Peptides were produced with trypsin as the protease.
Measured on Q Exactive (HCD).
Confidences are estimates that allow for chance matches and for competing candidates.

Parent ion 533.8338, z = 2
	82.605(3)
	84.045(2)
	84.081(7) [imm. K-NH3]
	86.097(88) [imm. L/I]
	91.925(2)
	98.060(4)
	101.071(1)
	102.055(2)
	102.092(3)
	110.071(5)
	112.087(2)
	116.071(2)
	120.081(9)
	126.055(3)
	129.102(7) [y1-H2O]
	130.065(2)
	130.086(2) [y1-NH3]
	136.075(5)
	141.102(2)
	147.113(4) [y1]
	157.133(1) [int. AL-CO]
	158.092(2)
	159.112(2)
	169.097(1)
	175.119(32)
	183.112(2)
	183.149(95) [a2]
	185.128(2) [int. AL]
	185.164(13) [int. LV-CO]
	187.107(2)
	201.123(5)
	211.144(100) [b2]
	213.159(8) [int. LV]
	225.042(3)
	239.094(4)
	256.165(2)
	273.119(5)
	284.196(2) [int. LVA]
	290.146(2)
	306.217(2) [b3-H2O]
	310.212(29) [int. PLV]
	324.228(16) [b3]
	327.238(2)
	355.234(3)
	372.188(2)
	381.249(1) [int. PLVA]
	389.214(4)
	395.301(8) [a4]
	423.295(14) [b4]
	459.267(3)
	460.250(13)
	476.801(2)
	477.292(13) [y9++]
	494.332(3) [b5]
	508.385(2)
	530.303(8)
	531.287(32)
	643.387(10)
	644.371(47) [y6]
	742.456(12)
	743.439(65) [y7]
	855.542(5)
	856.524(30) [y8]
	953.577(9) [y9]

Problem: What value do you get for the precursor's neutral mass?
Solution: It is 1065.653 Da, since (m/z − 1.00728) × 2 gives that value.

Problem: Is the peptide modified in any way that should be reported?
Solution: Modifications to report: none.

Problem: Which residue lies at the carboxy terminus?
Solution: Lysine, K.

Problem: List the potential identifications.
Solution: LPLVALDTPK
Confidence: strong, 90%

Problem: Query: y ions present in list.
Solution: y1, y6, y7, y8 and y9.

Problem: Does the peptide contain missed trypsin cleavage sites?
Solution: None were missed.